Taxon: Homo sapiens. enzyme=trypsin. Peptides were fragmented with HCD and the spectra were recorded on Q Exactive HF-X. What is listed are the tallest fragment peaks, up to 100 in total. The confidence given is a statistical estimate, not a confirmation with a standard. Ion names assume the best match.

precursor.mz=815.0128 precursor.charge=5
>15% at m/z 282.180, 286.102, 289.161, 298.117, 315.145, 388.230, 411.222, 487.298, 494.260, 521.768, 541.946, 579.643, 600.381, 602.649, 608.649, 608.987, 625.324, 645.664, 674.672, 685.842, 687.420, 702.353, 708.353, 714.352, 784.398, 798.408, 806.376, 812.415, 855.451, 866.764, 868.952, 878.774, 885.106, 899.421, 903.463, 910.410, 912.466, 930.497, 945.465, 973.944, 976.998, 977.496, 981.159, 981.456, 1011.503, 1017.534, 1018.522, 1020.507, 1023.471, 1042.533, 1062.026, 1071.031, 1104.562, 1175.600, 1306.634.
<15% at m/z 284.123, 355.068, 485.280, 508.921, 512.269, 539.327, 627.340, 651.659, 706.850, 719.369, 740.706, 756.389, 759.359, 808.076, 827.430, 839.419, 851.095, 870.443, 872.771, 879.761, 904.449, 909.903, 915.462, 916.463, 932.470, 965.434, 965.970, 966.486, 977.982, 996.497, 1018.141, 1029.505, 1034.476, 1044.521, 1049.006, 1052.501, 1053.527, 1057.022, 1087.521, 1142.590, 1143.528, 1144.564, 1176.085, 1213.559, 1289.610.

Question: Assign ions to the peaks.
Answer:
y2 289.161
y3 388.230
y4 487.298
y5 600.381
y6 687.420
y8 930.497
y9 1017.534
y10 1104.562
y11 1175.600
y12 1306.634
b11²⁺ 685.842
b12²⁺ 714.352
b13³⁺ 508.921
b14²⁺ 812.415
b14³⁺ 541.946
b15²⁺ 868.952
b15³⁺ 579.643
b16²⁺ 912.466
b16³⁺ 608.649
b17²⁺ 976.998
b17³⁺ 651.659
b18²⁺ 1020.507
b19²⁺ 1071.031
b21²⁺ 1176.085
b21³⁺ 784.398
b22³⁺ 808.076
b23³⁺ 851.095
y10-NH3 1087.521
y12-NH3 1289.610
b16-H2O²⁺ 903.463
b18-H2O²⁺ 1011.503
b19-H2O²⁺ 1062.026
int. PIA 282.180
int. PIAE 411.222
int. PIAET 512.269
b16³⁺ iso1 608.987
b17²⁺ iso1 977.496

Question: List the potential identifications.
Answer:
1. RVETSEHFRIDGPVISESTPIAETIMASSNESLVVNR (99%)